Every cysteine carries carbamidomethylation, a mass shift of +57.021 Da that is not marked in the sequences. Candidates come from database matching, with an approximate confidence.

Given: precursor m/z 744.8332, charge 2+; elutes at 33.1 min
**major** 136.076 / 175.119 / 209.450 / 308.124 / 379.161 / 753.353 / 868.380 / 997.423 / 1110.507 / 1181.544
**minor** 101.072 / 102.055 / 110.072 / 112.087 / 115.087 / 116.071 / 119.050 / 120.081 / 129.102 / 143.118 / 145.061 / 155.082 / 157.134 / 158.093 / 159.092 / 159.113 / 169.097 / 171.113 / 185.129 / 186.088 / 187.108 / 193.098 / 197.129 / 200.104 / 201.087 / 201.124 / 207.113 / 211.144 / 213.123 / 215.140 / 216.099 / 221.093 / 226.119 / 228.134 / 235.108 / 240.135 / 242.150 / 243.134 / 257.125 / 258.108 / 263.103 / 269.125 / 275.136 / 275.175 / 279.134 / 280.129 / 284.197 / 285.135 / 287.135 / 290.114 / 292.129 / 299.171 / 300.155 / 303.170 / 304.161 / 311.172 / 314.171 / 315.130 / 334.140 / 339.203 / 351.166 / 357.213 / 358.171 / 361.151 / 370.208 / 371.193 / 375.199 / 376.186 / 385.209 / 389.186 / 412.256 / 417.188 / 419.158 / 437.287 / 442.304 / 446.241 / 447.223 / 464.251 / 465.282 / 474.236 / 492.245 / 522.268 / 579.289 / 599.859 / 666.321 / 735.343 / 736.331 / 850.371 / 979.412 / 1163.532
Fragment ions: 136.076 (immonium Y), 308.124 (b3+), 997.423 (y9+), 753.353 (y7+), 868.380 (y8+), 1110.507 (y10+), 379.161 (b4+), 175.119 (y1+), 1181.544 (y11+), 157.134 (internal AL-CO), 666.321 (y6+), 185.129 (internal AL), 579.289 (y5+), 979.412 (y9-H2O+), 235.108 (internal YA), 375.199 (y3+), 351.166 (a4+), 120.081 (immonium F), 207.113 (internal YA-CO), 292.129 (internal GYA), 492.245 (b5+), 464.251 (a5+), 304.161 (y2+), 290.114 (b3-H2O+), 215.140 (internal LE-CO), 361.151 (b4-H2O+), 221.093 (internal GY), 243.134 (internal LE), 145.061 (b2+), 522.268 (y4+), 201.087 (internal AE), 193.098 (internal GY-CO), 287.135 (y2-NH3+), 280.129 (a3+), 158.093 (y1-NH3+), 474.236 (b5-H2O+), 358.171 (y3-NH3+), 735.343 (y7-H2O+), 102.055 (immonium E), 314.171 (internal ALE), 112.087 (immonium R-NH3), 850.371 (y8-H2O+), 1163.532 (y11-H2O+)
Best hit: SGYALEDSSGFAER, 99%
Mods: none
Precursor error: -0.7 ppm
Explained intensity: 75%
Cleavages seen: 12 of 13
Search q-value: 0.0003
Stretches of unproven order: S1-G2

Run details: Organism: Macrostomum lignano. The sample: strain: DV1. Protease: trypsin. Recorded with HCD fragmentation (instrument: Q Exactive).